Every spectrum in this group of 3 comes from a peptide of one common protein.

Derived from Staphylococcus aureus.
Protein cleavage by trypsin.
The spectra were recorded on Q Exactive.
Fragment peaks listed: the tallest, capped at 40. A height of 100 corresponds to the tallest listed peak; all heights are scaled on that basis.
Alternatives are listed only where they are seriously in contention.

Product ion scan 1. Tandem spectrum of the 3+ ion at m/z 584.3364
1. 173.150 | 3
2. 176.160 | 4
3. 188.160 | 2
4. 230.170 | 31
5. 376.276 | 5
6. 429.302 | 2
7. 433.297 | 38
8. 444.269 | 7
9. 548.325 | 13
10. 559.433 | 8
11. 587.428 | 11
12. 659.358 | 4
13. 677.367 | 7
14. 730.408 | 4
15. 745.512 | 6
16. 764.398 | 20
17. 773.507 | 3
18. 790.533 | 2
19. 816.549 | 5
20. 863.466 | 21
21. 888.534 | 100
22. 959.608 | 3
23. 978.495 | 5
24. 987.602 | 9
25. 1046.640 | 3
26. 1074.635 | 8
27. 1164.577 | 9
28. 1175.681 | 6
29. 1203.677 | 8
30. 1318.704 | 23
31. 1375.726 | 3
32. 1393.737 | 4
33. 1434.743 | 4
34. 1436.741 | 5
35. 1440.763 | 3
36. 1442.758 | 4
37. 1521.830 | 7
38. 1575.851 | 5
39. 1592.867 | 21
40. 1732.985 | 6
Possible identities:
- [TMT6plex]-K[TMT6plex]WDVSEDGK[TMT6plex] | 0.99
Peak identities: 376.276 y1 | 433.297 y2 | 548.325 y3 | 677.367 y4 | 764.398 y5 | 863.466 y6 | 978.495 y7 | 1164.577 y8 | 587.428 b1 | 773.507 b2 | 888.534 b3 | 987.602 b4 | 1074.635 b5 | 1203.677 b6 | 1318.704 b7 | 1375.726 b8 | 659.358 y4-H2O | 559.433 a1 | 745.512 a2 | 959.608 a4 | 1046.640 a5 | 1175.681 a6 | 230.170 tag ion

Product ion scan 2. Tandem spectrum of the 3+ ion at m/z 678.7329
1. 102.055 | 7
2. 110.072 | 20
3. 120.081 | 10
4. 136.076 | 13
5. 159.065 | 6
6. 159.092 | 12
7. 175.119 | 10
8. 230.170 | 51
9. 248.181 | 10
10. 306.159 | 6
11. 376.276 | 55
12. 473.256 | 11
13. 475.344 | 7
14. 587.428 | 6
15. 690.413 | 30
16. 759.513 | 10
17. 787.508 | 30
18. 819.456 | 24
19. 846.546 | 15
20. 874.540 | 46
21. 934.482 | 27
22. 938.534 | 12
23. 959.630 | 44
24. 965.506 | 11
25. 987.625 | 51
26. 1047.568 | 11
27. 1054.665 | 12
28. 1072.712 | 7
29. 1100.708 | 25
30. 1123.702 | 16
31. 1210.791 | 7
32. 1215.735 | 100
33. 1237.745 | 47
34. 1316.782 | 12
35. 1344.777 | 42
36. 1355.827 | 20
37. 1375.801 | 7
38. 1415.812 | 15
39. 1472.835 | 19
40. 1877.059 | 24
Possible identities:
- [TMT6plex]-K[TMT6plex]AESLLDEAGWK[TMT6plex] | 0.99
Peak identities: 376.276 y1 | 690.413 y4 | 819.456 y5 | 934.482 y6 | 1047.568 y7 | 587.428 b1 | 787.508 b3 | 874.540 b4 | 987.625 b5 | 1100.708 b6 | 1215.735 b7 | 1344.777 b8 | 1415.812 b9 | 1472.835 b10 | 759.513 a3 | 846.546 a4 | 959.630 a5 | 1072.712 a6 | 1316.782 a8 | 102.055 immonium E | 159.092 immonium W | 230.170 tag ion

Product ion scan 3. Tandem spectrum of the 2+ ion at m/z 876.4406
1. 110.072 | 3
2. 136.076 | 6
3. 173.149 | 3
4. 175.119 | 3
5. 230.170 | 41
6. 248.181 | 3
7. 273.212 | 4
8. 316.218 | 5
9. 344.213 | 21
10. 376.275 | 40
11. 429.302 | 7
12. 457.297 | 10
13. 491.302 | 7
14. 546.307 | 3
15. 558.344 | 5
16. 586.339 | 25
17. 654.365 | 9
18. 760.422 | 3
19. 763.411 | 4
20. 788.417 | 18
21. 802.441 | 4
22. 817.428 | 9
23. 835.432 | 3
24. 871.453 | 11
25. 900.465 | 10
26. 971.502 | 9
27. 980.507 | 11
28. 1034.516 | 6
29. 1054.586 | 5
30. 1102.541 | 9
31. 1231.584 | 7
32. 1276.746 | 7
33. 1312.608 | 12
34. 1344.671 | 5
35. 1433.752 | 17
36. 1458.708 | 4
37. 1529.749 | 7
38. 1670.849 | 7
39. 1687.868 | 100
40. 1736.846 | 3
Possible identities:
- [TMT6plex]-NLEMAM[Oxidation]YYDK[TMT6plex] | 0.98
Peak identities: 376.275 y1 | 491.302 y2 | 654.365 y3 | 817.428 y4 | 344.213 b1 | 457.297 b2 | 586.339 b3 | 788.417 b5 | 900.465 y5-CH4SO | 971.502 y6-CH4SO | 1102.541 y7-CH4SO | 1231.584 y8-CH4SO | 1344.671 y9-CH4SO | 871.453 b6-CH4SO | 1034.516 b7-CH4SO | 1312.608 b9-CH4SO | 316.218 a1 | 429.302 a2 | 558.344 a3 | 760.422 a5 | 136.076 immonium Y | 230.170 tag ion

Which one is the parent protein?
Metal-staphylopine-binding protein CntA (cntA, A0A0H3JTL0).

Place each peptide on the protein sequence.
KWDVSEDGK (81-89), KAESLLDEAGWK (347-358), NLEMAMYYDK (372-381).

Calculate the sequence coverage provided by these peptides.
The peptides include 31 of the 532 residues of the protein (6%).